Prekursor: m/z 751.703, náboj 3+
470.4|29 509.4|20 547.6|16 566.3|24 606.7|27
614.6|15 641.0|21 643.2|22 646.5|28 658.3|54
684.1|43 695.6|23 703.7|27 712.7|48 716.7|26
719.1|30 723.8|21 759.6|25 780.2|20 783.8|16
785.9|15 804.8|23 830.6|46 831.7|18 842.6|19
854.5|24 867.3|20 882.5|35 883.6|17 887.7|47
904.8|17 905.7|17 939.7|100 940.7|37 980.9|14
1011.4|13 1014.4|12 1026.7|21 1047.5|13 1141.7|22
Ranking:
1) YFHVVIAGPQDSPFE(cam)GGTFK (55%)
2) YFHVVIAGPQDSPFEGGTFK(cam) (5%)
The fragments leave the site open.
Fragment annotation (top candidate):
m/z 509.4: y5
m/z 695.6: y6
m/z 842.6: y7
m/z 939.7: y8
m/z 470.4: y8^2
m/z 1026.7: y9
m/z 1141.7: y10
m/z 684.1: y12^2
m/z 712.7: y13^2
m/z 804.8: y15^2
m/z 547.6: b4
m/z 646.5: b5
m/z 759.6: b6
m/z 830.6: b7
m/z 887.7: b8
m/z 614.6: b11^2
m/z 658.3: b12^2
m/z 780.2: b14^2
m/z 980.9: b18^2
m/z 703.7: y13-18^2
m/z 831.7: b7+i
m/z 940.7: y8+i

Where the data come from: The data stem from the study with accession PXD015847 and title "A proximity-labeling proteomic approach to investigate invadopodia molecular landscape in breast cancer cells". Sample: Homo sapiens. Conditions of this sample: strain: MDA-MB-231; material: cells; extract: avidin pulldown of biotinylated proteins. Proteolytic enzyme: trypsin. Instrument = LTQ Orbitrap Velos. The fragment scans are low resolution (about ±0.5 m/z).